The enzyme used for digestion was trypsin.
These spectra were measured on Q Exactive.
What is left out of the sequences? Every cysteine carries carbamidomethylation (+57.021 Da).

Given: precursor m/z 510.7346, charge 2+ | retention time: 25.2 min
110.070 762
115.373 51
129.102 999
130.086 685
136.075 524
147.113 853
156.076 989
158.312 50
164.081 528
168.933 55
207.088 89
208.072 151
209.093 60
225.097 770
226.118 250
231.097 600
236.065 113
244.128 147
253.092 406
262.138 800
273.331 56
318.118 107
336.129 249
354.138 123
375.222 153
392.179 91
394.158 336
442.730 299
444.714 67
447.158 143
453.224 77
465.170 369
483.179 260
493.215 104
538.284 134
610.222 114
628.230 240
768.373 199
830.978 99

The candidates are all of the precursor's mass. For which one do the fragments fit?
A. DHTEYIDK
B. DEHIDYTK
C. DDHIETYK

DHTEYIDK, choice A.

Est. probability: 99%
Explained peaks: 129.10 is y1-H2O; 147.11 is y1; 262.14 is y2; 225.10 is a2; 110.07 is Imm-H; 130.09 is y1-NH3; 231.10 is internal-TE; 136.08 is Imm-Y; 253.09 is b2; 465.17 is b4-H2O; 394.16 is internal-TEY; 483.18 is b4; 336.13 is b3-H2O; 628.23 is b5-H2O; 768.37 is y6; 375.22 is y3; 244.13 is y2-H2O; 538.28 is y4; 354.14 is b3; 392.18 is internal-YID; 453.22 is y7 2+